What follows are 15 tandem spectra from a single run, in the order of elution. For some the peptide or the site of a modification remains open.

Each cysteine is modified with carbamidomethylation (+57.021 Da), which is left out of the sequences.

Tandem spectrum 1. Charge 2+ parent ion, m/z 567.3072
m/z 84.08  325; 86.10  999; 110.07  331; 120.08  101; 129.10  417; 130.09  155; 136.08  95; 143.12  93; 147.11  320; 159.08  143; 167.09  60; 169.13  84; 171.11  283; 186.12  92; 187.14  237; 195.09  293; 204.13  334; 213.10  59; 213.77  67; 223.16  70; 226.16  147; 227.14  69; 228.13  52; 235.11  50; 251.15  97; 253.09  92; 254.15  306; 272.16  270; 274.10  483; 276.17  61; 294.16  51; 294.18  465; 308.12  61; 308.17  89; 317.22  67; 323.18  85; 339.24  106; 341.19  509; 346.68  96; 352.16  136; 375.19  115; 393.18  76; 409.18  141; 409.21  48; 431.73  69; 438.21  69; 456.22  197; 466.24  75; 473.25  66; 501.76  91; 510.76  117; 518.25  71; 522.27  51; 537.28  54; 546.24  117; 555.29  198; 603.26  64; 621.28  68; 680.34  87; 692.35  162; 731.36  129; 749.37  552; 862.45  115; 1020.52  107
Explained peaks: 147.11 (y1+) | 294.18 (y2+) | 555.29 (y4+) | 692.35 (y5+) | 346.68 (y5++) | 129.10 (y1-H2O+) | 130.09 (y1-NH3+) | 276.17 (y2-H2O+) | 438.21 (y7-NH3++) | 546.24 (internal HFNF) | 84.08 (immonium K-NH3) | 86.10 (immonium L/I) | 110.07 (immonium H) | 120.08 (immonium F)
What it could be:
1. KIAEHFNFK (0.50)
2. IKAEHFNFK (0.05)
3. anything else (0.45)
Two adjacent residues could be the other way round.

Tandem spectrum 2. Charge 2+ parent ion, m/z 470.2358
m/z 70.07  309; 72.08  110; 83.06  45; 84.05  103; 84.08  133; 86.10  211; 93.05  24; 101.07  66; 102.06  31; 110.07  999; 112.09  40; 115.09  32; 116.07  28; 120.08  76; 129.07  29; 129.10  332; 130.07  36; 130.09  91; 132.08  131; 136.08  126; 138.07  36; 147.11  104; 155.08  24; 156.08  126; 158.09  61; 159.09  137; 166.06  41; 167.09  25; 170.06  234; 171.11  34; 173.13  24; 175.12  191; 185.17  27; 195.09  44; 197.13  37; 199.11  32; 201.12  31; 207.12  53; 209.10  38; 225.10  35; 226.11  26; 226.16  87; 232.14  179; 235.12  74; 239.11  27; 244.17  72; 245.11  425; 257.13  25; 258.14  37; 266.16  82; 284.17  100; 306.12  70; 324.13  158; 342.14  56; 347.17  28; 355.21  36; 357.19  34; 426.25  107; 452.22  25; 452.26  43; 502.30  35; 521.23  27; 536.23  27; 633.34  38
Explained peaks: none
What it could be: no peptide assigned

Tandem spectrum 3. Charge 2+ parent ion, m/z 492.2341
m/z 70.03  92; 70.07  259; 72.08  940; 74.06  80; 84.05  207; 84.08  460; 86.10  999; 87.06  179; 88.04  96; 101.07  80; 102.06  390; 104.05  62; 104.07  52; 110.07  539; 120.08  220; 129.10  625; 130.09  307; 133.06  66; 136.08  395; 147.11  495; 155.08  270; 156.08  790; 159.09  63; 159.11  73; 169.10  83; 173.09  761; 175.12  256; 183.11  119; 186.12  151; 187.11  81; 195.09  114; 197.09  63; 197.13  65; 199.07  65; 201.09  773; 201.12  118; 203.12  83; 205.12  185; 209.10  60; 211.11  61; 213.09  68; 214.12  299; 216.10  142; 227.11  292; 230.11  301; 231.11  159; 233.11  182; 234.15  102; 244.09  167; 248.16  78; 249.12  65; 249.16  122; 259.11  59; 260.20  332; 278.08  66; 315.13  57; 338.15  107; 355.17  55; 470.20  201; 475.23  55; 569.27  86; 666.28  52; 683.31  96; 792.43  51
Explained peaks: none
What it could be: no peptide assigned

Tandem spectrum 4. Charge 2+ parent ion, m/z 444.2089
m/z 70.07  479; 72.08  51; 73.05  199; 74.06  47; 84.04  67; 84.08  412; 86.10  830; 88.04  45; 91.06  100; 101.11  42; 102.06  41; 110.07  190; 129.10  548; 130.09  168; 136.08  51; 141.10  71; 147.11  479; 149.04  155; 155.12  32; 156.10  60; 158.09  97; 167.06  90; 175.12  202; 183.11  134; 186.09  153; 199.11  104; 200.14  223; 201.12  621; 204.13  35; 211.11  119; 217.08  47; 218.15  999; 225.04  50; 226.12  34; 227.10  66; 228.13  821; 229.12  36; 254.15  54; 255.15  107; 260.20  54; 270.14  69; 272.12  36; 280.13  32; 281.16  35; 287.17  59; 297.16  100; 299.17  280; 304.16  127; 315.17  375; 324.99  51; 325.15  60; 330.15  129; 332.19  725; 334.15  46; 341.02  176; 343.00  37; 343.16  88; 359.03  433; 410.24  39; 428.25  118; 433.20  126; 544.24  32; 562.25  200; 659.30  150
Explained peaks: 175.12 (y1+) | 304.16 (y2+) | 433.20 (y3+) | 562.25 (y4+) | 659.30 (y5+) | 330.15 (y5++) | 229.12 (b2+) | 158.09 (y1-NH3+) | 544.24 (y4-H2O+) | 211.11 (b2-H2O+) | 88.04 (a1+) | 201.12 (a2+) | 70.07 (immonium P) | 84.04 (immonium E-H2O) | 86.10 (immonium L/I) | 102.06 (immonium E)
What it could be:
1. DIPEEER (0.80)
2. anything else (0.20)

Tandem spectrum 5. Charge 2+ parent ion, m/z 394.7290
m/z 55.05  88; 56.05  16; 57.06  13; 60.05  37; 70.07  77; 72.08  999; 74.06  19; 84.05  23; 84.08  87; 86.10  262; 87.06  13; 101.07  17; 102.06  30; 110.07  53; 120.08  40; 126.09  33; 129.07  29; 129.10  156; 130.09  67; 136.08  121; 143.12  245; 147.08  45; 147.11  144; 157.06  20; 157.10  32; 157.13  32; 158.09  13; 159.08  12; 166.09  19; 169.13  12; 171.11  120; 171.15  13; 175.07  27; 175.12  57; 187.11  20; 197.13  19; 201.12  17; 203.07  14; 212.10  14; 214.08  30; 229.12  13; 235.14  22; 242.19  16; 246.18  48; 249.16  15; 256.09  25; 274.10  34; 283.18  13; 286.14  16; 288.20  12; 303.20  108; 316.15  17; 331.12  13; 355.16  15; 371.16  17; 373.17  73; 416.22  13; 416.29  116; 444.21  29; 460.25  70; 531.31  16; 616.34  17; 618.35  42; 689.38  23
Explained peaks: 147.11 (y1+) | 246.18 (y2+) | 303.20 (y3+) | 416.29 (y4+) | 531.31 (y5+) | 618.35 (y6+) | 689.38 (y7+) | 171.11 (b2+) | 373.17 (b4+) | 129.10 (y1-H2O+) | 130.09 (y1-NH3+) | 355.16 (b4-H2O+) | 143.12 (a2+) | 157.10 (internal GV) | 159.08 (internal AS) | 175.07 (internal SD-CO) | 201.12 (internal DI-CO) | 203.07 (internal SD) | 229.12 (internal DI) | 256.09 (internal ASD-H2O) | 274.10 (internal ASD) | 286.14 (internal DIG) | 316.15 (internal SDI) | 60.05 (immonium S) | 72.08 (immonium V) | 84.08 (immonium K-NH3) | 86.10 (immonium L/I)
What it could be:
1. VASDIGVK (0.98)
Formula: C34H61N9O12

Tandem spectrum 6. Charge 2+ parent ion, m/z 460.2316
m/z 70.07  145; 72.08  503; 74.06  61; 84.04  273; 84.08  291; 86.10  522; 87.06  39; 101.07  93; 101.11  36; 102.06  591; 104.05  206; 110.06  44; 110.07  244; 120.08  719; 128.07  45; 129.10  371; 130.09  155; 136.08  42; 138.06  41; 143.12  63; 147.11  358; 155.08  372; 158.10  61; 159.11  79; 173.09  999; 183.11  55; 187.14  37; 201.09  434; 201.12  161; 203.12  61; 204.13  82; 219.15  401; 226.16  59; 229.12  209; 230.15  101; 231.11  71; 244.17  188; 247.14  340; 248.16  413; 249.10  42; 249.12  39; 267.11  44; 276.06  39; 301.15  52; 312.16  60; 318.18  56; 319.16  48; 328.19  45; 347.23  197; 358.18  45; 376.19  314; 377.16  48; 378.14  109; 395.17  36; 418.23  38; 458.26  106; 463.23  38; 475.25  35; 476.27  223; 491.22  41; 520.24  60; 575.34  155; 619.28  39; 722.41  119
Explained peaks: 147.11 (y1+) | 319.16 (y3+) | 418.23 (y4+) | 276.06 (b2+) | 129.10 (y1-H2O+) | 130.09 (y1-NH3+) | 301.15 (y3-H2O+) | 72.08 (immonium V) | 84.08 (immonium K-NH3) | 86.10 (immonium L/I) | 101.11 (immonium K)
What it could be:
1. CDLIVGDK (0.40)
2. anything else (0.60)

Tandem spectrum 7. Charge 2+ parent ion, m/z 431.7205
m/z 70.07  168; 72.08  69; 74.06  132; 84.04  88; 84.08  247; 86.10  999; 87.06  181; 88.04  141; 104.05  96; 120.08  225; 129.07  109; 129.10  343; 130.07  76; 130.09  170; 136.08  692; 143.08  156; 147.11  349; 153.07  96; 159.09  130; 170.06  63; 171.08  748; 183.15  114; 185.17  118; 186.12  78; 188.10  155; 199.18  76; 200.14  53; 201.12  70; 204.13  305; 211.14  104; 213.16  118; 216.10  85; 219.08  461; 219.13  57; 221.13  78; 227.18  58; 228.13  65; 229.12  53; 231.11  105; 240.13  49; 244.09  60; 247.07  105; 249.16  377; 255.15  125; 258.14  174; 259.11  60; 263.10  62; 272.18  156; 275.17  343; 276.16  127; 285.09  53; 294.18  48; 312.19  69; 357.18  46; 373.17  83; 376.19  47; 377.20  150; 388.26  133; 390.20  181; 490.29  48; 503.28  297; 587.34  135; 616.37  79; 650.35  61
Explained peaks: 147.11 (y1+) | 276.16 (y2+) | 390.20 (y3+) | 503.28 (y4+) | 616.37 (y5+) | 247.07 (b2+) | 129.10 (y1-H2O+) | 130.09 (y1-NH3+) | 258.14 (y2-H2O+) | 373.17 (y3-NH3+) | 88.04 (a1+) | 219.08 (a2+) | 357.18 (internal LNE) | 84.04 (immonium E-H2O) | 84.08 (immonium K-NH3) | 86.10 (immonium L/I) | 87.06 (immonium N) | 104.05 (immonium M)
What it could be:
1. DMILNEK (0.85)
2. anything else (0.15)
Formula: C36H63N9O13S

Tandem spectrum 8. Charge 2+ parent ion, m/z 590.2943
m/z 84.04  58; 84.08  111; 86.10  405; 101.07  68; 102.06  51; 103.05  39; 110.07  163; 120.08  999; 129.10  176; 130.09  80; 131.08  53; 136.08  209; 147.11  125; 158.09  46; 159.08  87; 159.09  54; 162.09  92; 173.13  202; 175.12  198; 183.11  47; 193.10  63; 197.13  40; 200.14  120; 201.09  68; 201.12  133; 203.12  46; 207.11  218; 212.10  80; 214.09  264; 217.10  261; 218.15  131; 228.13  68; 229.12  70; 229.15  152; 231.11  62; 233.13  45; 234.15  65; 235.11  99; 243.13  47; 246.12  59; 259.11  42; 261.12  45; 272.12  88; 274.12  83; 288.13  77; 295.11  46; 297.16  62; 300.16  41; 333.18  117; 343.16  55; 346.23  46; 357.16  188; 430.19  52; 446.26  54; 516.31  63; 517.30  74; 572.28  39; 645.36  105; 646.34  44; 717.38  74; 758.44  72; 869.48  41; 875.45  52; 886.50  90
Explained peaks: none
What it could be: no peptide assigned
A peptide near this m/z would explain some peaks: FSASAAEAIDAK (2+), giving 147.11 (y1+) | 218.15 (y2+) | 235.11 (b2+) | 333.18 (y3+) | 446.26 (y4+) | 517.30 (y5+) | 646.34 (y6+) | 717.38 (y7+) | 875.45 (y9+)

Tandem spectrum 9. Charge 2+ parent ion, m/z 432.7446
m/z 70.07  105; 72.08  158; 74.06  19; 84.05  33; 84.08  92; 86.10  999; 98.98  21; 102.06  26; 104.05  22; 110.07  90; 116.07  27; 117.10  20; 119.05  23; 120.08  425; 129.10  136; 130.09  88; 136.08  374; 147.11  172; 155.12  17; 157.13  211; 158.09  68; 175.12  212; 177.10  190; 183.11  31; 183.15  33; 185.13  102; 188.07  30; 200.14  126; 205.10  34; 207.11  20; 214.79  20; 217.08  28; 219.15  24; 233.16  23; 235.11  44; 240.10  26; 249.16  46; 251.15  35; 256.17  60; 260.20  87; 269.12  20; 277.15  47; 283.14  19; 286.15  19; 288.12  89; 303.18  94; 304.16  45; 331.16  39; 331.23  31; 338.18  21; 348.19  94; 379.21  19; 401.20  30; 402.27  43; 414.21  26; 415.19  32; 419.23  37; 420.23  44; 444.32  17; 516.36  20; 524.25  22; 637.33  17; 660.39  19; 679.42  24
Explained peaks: 147.11 (y1+) | 260.20 (y2+) | 444.32 (y4+) | 660.39 (y6+) | 205.10 (b2+) | 129.10 (y1-H2O+) | 130.09 (y1-NH3+) | 177.10 (a2+) | 288.12 (internal TDA) | 401.20 (internal TDAL) | 74.06 (immonium T) | 84.08 (immonium K-NH3) | 86.10 (immonium L/I) | 120.08 (immonium F)
What it could be:
1. GFTDALIK (0.45)
2. anything else (0.55)

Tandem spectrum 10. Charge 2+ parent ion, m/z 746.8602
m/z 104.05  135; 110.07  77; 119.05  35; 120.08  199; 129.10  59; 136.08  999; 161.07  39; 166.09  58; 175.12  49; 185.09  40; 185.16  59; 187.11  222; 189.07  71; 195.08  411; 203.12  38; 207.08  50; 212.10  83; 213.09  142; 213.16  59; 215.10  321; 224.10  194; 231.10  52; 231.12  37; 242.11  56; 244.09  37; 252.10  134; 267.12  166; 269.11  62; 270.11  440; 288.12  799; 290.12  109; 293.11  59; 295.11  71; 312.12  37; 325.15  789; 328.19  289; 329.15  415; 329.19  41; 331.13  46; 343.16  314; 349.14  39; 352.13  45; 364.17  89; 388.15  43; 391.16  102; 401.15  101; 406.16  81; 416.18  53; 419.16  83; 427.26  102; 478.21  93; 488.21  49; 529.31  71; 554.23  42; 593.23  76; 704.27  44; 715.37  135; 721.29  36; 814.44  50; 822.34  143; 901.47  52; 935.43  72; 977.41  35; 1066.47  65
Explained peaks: none
What it could be: unassigned
A peptide near this m/z would explain some peaks: FMHHYNFPNFSVGETGPVR (3+), giving 175.12 (y1+) | 416.18 (b3+) | 529.31 (y5+) | 715.37 (y7+) | 814.44 (y8+) | 901.47 (y9+) | 977.41 (b7+)

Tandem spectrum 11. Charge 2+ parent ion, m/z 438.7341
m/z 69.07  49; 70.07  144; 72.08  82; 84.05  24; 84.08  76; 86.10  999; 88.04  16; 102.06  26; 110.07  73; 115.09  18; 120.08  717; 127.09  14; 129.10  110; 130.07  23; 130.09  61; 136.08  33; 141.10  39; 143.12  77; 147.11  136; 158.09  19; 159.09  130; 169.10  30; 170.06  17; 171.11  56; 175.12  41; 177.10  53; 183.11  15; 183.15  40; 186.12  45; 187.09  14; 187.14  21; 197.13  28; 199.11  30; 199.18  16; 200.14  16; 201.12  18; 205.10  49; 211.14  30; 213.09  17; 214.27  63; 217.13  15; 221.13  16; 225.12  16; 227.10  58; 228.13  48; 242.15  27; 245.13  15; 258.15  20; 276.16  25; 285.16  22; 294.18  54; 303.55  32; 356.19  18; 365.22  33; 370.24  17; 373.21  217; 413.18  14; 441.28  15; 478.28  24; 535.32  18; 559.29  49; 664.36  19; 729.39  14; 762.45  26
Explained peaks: 147.11 (y1+) | 276.16 (y2+) | 373.21 (y3+) | 559.29 (y4+) | 729.39 (y6+) | 205.10 (b2+) | 129.10 (y1-H2O+) | 130.09 (y1-NH3+) | 258.15 (y2-H2O+) | 356.19 (y6-H2O++) | 187.09 (b2-H2O+) | 177.10 (a2+) | 199.11 (internal PE-CO) | 227.10 (internal PE) | 413.18 (internal WPE) | 70.07 (immonium P) | 84.05 (immonium E-H2O) | 84.08 (immonium K-NH3) | 86.10 (immonium L/I) | 102.06 (immonium E) | 120.08 (immonium F) | 159.09 (immonium W)
What it could be:
1. FGIWPEK (0.95)
Formula: C44H61N9O10
Probably co-isolated: IGGIGLAFK (2+), giving 171.11 (b2+) | 228.13 (b3+) | 294.18 (y2+) | 365.22 (y3+) | 535.32 (y5+) | 762.45 (y8+)

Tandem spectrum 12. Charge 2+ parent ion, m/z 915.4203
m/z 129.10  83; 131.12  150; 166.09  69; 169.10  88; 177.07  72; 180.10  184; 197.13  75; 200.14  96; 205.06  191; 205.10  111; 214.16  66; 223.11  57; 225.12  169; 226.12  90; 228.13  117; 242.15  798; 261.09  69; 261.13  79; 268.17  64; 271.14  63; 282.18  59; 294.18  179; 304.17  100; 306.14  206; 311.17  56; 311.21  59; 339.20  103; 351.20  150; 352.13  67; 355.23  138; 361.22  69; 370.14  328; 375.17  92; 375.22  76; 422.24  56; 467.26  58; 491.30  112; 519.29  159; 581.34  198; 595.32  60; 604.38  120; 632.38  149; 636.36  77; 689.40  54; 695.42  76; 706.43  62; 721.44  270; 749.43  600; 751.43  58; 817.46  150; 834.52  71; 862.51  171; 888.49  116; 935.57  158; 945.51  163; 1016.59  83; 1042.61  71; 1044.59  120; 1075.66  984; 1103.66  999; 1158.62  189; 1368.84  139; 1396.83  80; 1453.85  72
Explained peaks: none
What it could be: no peptide assigned

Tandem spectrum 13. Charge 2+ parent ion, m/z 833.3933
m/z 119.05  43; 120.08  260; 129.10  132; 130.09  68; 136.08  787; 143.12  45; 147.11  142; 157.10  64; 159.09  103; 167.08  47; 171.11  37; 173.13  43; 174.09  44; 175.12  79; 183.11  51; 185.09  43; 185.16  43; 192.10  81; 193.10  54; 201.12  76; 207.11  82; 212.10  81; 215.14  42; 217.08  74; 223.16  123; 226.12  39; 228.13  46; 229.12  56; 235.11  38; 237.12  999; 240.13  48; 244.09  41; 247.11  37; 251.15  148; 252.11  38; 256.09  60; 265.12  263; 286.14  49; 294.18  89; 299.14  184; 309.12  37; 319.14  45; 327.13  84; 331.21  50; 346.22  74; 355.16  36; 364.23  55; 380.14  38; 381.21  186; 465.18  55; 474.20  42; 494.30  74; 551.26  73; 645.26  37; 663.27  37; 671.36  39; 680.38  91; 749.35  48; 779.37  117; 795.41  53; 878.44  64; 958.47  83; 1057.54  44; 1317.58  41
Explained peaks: none
What it could be: not identified

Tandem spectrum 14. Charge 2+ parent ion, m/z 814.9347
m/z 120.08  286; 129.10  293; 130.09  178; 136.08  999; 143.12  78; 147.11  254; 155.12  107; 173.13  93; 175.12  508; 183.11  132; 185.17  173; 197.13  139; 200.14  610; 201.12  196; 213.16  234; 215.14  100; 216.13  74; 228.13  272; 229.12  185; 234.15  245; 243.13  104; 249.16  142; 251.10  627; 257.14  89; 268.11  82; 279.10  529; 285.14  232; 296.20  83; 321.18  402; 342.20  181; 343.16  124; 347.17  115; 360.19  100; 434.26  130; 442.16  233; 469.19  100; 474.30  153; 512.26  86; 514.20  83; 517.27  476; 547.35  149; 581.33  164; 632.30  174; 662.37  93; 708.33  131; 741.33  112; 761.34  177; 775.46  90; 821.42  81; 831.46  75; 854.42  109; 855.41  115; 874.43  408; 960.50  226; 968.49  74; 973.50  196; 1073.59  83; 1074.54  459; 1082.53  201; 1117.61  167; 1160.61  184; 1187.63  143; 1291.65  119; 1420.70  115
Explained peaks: none
What it could be: none found
A peptide near this m/z would explain some peaks: DYYITVLEDAVGDR (2+), giving 175.12 (y1+) | 279.10 (b2+) | 347.17 (y3+) | 442.16 (b3+) | 517.27 (y5+) | 632.30 (y6+) | 761.34 (y7+) | 874.43 (y8+) | 973.50 (y9+) | 1074.54 (y10+) | 1187.63 (y11+)

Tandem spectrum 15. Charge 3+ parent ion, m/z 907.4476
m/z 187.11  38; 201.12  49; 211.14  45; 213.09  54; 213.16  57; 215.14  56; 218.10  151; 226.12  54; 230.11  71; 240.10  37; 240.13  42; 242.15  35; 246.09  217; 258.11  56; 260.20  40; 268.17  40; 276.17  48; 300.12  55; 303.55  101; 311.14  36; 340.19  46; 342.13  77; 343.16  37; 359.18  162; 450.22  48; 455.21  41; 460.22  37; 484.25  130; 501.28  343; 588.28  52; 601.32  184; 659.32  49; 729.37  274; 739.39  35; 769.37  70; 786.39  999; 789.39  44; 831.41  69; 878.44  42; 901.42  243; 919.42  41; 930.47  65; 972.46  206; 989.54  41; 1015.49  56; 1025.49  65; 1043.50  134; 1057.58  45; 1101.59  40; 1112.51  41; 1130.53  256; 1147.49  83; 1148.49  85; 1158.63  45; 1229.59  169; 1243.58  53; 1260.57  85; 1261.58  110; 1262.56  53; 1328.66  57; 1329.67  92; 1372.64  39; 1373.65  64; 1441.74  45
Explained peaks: none
What it could be: unidentified

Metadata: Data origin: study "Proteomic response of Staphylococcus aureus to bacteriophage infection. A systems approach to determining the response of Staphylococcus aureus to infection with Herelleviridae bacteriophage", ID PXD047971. Organism: Staphylococcus aureus. Experimental condition: strain: SA191REV (sequence type 239); material: cells; medium: LB. For digestion, trypsin was used. Instrument of acquisition: Q Exactive HF.